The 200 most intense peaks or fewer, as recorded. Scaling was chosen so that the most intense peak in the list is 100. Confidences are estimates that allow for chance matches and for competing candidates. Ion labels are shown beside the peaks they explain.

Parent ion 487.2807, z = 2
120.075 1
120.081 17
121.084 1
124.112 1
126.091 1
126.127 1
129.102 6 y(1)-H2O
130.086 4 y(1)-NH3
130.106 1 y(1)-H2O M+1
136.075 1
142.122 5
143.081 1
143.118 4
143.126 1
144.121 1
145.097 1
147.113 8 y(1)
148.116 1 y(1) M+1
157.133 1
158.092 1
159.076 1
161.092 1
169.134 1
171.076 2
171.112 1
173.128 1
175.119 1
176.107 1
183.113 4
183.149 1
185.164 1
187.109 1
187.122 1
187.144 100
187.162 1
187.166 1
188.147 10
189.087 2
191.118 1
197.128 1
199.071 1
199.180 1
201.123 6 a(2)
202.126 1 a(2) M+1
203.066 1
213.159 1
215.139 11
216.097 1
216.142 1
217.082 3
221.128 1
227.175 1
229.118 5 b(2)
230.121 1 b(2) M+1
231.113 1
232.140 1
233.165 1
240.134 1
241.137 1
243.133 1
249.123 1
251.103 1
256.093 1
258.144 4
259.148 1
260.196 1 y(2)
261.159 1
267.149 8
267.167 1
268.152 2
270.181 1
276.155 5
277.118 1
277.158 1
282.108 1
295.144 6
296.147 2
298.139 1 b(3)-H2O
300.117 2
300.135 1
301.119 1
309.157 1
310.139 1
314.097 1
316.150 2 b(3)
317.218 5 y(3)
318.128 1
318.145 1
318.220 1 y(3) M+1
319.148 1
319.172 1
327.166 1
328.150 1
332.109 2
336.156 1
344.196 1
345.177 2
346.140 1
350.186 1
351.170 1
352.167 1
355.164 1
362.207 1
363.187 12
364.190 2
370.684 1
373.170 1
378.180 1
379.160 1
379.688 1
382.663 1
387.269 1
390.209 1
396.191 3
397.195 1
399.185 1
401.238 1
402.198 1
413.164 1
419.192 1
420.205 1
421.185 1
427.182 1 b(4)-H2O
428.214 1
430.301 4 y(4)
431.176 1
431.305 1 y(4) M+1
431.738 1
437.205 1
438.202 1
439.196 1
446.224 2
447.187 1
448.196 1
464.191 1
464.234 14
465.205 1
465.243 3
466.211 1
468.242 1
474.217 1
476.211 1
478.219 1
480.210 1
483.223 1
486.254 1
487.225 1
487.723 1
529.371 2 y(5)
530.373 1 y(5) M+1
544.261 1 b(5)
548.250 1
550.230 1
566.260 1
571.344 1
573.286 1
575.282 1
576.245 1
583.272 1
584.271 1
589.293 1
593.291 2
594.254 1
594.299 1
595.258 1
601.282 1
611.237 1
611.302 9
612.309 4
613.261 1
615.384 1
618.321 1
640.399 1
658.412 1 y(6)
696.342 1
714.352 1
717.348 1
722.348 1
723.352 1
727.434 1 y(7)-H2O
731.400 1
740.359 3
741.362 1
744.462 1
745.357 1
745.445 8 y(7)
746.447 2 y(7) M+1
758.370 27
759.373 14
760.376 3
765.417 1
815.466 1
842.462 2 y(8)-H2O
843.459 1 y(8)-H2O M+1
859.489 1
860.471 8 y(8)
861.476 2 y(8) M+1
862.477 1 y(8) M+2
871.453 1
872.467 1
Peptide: LDSQ[+0.9840]VIGLK - 0.99
Formula: C43H76N10O15
Precursor error: -2.4 ppm
Intensity explained: 17%
From protein: Uncharacterized protein (AXG93_399s1250, A0A176WL04)
Protein positions: 2035-2043
Measured neutral mass: 972.547 Da

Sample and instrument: The sample was taken from Marchantia polymorpha. The digest was prepared with trypsin. MS2 spectra: HCD, acquired on Orbitrap Exploris 480.